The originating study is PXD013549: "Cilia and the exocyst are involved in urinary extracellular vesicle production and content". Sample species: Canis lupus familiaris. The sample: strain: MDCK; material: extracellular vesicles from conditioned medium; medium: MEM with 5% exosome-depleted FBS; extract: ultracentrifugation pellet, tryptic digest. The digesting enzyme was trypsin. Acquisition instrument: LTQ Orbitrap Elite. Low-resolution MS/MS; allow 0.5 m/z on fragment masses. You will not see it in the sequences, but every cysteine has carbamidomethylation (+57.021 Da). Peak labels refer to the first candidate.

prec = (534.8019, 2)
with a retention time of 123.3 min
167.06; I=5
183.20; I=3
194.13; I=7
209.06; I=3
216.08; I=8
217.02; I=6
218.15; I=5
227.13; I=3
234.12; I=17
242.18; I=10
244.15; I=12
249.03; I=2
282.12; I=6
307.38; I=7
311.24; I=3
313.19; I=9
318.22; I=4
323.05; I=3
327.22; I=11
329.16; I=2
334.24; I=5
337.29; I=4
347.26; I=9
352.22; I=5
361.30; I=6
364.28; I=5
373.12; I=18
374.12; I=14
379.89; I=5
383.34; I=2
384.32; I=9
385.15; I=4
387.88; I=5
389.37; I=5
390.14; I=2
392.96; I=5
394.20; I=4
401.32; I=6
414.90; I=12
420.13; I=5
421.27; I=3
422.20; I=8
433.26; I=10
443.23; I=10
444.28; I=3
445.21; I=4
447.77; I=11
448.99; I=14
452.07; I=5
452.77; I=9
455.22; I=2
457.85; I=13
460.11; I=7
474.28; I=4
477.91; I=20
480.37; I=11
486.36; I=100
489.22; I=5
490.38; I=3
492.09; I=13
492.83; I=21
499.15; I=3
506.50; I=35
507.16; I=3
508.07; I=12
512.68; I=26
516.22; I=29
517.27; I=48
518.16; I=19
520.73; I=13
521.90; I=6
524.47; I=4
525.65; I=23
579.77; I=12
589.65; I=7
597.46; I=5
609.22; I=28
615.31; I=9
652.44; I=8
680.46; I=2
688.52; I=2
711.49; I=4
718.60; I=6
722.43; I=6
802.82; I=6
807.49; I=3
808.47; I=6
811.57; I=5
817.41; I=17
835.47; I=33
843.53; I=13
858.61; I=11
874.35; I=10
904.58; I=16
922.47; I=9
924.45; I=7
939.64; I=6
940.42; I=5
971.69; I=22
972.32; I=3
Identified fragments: a(2) at 167.06, y(2)-18 at 216.08, y(2) or b(3)-18 at 234.12, y(3)-18 at 329.16, y(3) at 347.26, y(4)-17 at 443.23, y(4)-17 isotope at 444.28, b(5) at 480.37, y(9)(2+) at 486.36, precursor-18(2+) at 525.65, b(6) at 609.22, b(7) at 722.43, y(7) at 817.41, b(8) at 835.47, y(8) at 874.35, b(9) at 922.47
Candidate peptides:
1. PPGVEELLSK | 99%
Theoretical neutral mass: 1067.5863 Da
Protein match: Major vault protein (MVP, A0A8C0SNT7)
Location: 420-429
Species: Canis lupus